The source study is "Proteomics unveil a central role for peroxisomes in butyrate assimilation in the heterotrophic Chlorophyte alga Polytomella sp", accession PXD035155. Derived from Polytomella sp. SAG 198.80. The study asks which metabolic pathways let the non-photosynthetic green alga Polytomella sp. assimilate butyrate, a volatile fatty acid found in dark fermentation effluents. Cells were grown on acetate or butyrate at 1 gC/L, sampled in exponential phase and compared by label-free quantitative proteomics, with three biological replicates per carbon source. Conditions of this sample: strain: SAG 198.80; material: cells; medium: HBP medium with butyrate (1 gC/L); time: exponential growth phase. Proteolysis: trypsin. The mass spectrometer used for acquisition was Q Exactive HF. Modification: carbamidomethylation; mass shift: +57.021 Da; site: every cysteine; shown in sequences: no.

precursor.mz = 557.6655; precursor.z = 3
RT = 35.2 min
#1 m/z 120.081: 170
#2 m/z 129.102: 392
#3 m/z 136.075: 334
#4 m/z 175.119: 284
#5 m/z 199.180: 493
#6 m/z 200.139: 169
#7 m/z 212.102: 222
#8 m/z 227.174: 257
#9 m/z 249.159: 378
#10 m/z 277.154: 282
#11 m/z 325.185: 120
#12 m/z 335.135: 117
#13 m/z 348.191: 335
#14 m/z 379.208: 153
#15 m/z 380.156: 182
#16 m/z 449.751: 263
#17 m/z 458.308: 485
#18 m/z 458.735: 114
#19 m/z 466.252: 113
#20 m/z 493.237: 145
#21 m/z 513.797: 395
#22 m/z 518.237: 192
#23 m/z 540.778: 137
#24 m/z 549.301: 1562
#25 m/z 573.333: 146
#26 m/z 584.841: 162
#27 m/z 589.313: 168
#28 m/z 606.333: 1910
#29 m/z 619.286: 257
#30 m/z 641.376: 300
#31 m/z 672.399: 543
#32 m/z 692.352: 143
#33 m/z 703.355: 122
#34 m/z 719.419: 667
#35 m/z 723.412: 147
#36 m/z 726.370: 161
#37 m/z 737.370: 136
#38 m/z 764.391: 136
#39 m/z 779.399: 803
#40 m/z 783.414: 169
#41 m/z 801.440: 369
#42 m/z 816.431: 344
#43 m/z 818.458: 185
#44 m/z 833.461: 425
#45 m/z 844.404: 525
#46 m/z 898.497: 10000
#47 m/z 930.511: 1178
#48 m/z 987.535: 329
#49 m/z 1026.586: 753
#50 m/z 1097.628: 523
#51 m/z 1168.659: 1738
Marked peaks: 136.08 Imm-Y; 175.12 y1; 199.18 a2; 200.14 AK internal; 227.17 b2; 249.16 LY-CO internal; 277.15 LY internal; 348.19 YIA internal; 449.75 y8²⁺; 458.31 y4; 513.80 y9²⁺; 573.33 y5; 584.84 y11²⁺; 641.38 y12²⁺; 672.40 y6; 801.44 y7; 898.50 y8; 1026.59 y9; 1097.63 y10; 1168.66 y11
Best match: LLYIAAKPEVDLAVR
Conf.: 99%
Alternative assignments: none close
Mods: none
Mass error: -1.2 ppm
Backbone bonds with an ion: 11 of 14
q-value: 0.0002
Source protein: Importin N-terminal domain-containing protein (PPAR00522_LOCUS12286, A0A7S0V0E3)
Position in protein: 41-55
Residues whose order the peaks leave open: L12-V14